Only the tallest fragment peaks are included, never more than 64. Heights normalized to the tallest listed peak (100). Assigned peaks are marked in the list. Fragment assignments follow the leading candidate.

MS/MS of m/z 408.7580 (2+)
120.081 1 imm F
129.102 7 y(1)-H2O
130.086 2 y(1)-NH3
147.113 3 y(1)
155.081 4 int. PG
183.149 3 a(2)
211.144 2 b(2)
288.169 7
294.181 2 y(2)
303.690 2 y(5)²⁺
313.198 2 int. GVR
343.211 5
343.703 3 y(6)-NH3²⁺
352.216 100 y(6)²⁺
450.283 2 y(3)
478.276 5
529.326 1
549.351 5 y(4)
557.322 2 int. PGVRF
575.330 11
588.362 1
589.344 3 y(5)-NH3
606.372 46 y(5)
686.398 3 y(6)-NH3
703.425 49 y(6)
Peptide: IPGVRFK, almost certain
Chemical formula: C39H65N11O8
Bonds covered: 6 of 6
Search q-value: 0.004
Source protein: Small ribosomal subunit protein uS12 (LOC113494599, A0A7E5VKI7)
Protein positions: 115-121
Specificity: one end was not made by the enzyme
Stretches of unproven order: none

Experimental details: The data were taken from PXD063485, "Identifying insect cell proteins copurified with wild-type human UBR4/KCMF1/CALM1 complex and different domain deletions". The origin of the sample is Trichoplusia ni. Recorded for this sample: strain: High Five cells; material: purified recombinant human UBR4/KCMF1/CALM1 complex with copurified insect proteins; extract: HisTrap affinity and size-exclusion purification. The sample was digested using trypsin. How were the spectra acquired? On Orbitrap Exploris 480, using HCD.